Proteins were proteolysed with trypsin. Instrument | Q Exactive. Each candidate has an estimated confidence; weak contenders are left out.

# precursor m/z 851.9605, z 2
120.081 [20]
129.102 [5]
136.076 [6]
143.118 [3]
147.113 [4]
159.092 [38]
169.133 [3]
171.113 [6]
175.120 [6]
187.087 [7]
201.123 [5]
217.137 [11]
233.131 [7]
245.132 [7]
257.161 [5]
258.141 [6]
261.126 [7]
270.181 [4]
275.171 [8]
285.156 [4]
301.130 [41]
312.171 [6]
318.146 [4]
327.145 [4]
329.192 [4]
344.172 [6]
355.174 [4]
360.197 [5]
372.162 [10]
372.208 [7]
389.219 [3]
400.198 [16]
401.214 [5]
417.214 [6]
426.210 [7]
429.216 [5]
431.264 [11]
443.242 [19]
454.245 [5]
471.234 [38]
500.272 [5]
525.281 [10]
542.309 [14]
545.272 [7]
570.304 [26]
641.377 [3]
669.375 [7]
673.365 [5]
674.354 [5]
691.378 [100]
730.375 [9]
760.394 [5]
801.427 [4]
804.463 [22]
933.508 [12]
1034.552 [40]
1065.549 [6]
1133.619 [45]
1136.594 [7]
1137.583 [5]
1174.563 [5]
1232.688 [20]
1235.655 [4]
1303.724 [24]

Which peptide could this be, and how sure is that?
GGWVAVVTEIPYGVQK [firm, 99%]

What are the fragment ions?
691.378 (y6), 1133.619 (y10), 301.130 (b3), 1034.552 (y9), 159.092 (immonium W), 471.234 (b5), 570.304 (b6), 1303.724 (y12), 804.463 (y7), 1232.688 (y11), 443.242 (a5), 400.198 (b4), 542.309 (a6), 933.508 (y8), 431.264 (y4), 275.171 (y2), 669.375 (b7), 545.272 (PYGVQ internal), 261.126 (PY internal), 171.113 (VA internal), 417.214 (PYGV internal), 136.076 (immonium Y), 257.161 (y2-H2O), 201.123 (VT internal), 674.354 (y6-NH3), 129.102 (y1-H2O), 270.181 (VAV internal), 147.113 (y1), 318.146 (PYG internal), 285.156 (GVQ internal), 641.377 (a7), 143.118 (VA-CO internal)

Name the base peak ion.
The peak at m/z 691.378 belongs to y6, i.e. the last 6 residues (PYGVQK), charge 1+.